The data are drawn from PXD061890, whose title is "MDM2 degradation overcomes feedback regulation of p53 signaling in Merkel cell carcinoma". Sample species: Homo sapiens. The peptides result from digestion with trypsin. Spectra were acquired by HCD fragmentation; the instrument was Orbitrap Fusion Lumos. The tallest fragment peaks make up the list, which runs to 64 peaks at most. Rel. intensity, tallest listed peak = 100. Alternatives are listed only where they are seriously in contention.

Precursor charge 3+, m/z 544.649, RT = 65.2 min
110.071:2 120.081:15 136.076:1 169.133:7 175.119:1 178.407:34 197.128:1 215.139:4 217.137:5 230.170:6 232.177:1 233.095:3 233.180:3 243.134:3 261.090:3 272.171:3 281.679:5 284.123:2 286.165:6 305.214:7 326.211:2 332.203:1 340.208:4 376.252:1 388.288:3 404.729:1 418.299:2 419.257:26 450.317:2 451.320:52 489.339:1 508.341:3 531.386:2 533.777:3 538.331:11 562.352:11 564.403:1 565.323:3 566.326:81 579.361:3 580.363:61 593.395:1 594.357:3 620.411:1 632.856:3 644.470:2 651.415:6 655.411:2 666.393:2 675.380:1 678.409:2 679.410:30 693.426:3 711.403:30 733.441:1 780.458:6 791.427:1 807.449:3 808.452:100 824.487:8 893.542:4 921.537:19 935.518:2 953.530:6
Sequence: [TMTpro]-NFIELMEK[TMTpro]
Probability correct: 99%
Competing matches: -
Mods: a TMTpro tag on the N-terminus and a TMTpro tag on K8
Theoretical neutral mass: 1630.9250 Da
Matched intensity: 79%
Bond coverage: 7 of 7
Protein: Voltage-dependent calcium channel subunit alpha-2/delta-2 (CACNA2D2, Q9NY47)
Taxon: Homo sapiens
Neutral mass: 1630.925 Da
Order not shown by the fragments: none
Interpreted peaks: 120.081 imm(F), 215.139 internal IE-CO, 233.095 internal ME-CO, 243.134 internal IE, 261.090 internal ME, 281.679 y2-H2O(2+), 305.214 whole tag, 419.257 b1, 451.320 y1, 538.331 a2, 562.352 y2-H2O, 566.326 b2, 580.363 y2, 651.415 a3, 679.410 b3, 711.403 y3, 780.458 a4, 791.427 b4-NH3, 808.452 b4, 824.487 y4, 893.542 a5, 921.537 b5, 935.518 y5-H2O, 953.530 y5